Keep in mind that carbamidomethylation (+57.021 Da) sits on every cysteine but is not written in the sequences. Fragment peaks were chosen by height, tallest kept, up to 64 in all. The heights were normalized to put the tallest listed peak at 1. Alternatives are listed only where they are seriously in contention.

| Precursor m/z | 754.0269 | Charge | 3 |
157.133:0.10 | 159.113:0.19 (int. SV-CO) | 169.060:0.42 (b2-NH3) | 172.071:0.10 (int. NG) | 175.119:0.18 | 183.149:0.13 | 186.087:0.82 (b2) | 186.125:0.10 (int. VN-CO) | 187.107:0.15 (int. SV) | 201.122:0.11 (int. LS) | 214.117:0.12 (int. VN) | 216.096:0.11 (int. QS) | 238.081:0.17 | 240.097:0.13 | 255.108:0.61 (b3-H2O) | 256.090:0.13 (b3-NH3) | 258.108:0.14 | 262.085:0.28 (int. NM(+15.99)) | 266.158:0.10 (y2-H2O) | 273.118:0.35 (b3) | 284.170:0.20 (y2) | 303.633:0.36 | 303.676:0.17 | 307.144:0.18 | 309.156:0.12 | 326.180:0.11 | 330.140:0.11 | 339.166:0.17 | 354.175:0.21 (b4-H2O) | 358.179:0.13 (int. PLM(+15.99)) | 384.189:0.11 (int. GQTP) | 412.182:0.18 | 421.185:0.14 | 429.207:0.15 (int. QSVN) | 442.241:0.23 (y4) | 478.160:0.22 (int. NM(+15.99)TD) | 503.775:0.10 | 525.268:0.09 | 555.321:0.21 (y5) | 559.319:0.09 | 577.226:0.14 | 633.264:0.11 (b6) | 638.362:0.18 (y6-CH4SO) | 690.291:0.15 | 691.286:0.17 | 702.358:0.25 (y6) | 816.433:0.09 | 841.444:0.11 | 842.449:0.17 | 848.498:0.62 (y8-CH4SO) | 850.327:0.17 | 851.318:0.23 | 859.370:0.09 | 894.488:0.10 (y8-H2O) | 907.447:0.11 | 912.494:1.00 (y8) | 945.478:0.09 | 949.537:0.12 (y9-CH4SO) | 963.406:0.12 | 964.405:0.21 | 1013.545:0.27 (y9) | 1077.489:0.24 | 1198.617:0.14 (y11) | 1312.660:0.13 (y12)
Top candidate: GQSVNM(+15.99)TDVNGQTPLM(+15.99)LSAHK
Chance of being right: 99%
Modifications: oxidation on M6 and oxidation on M16; Calculated mass: 2259.0624 Da; Mass error: -1.5 ppm; Intensity explained: 63%; Backbone bonds with an ion: 11 of 20; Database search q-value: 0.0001; From protein: Palmitoyltransferase ZDHHC13 (ZDHHC13, Q8IUH4); Residues: 172-192; Observed mass: 2259.059 Da; Order not fixed by the main ion series: G1-Q2, V4-M6, T7-V9, G11-Q12, P14-L15, S18-A19, H20-K21

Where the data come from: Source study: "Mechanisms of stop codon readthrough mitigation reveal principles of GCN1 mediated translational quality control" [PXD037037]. The study's record names Caenorhabditis elegans and Homo sapiens. Cleaved with trypsin. Recorded with HCD fragmentation (instrument: Q Exactive HF).